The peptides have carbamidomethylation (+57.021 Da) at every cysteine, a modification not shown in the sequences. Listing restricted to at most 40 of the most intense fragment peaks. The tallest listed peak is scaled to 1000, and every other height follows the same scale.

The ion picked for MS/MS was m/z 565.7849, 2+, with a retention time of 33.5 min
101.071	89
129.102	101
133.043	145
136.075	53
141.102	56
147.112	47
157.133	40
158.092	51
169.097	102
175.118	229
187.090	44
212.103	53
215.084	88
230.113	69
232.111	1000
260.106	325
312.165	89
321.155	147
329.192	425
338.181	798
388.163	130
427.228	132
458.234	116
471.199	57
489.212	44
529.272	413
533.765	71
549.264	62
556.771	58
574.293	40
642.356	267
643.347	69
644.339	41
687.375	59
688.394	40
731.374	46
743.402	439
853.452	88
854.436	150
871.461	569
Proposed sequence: CVQTLAEPGR, near certain, 99%
Molecular formula: C46H79N15O16S; Calculated monoisotopic mass: 1129.5550 Da; Matched intensity: 71%; Backbone bonds with an ion: 7 of 9; Neutral mass: 1129.555 Da; Stretches of unproven order: C1-V2, P8-G9
Peak identities: 101.071 imm Q; 133.043 a1; 158.092 y1-NH3; 175.118 y1; 212.103 internal QT-H2O; 230.113 internal QT; 232.111 a2; 260.106 b2; 312.165 y3-NH3; 329.192 y3; 388.163 b3; 427.228 y8-H2O(2+); 458.234 y4; 471.199 b4-H2O; 489.212 b4; 529.272 y5; 642.356 y6; 743.402 y7; 853.452 y8-H2O; 854.436 y8-NH3; 871.461 y8

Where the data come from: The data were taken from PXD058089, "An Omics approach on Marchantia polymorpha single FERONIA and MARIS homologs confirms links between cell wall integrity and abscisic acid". The sample was prepared from Marchantia polymorpha. The sample: run type: fraction series; material: thallus with rhizoids; pooled conditions: Tak-1, Tak-2, Mpfer-1, Mpmri-1; extract: strong cation exchange fractionation; fraction: SCX fraction 5. Digestion: trypsin. Fragment spectra were generated by HCD and measured on Q Exactive Plus.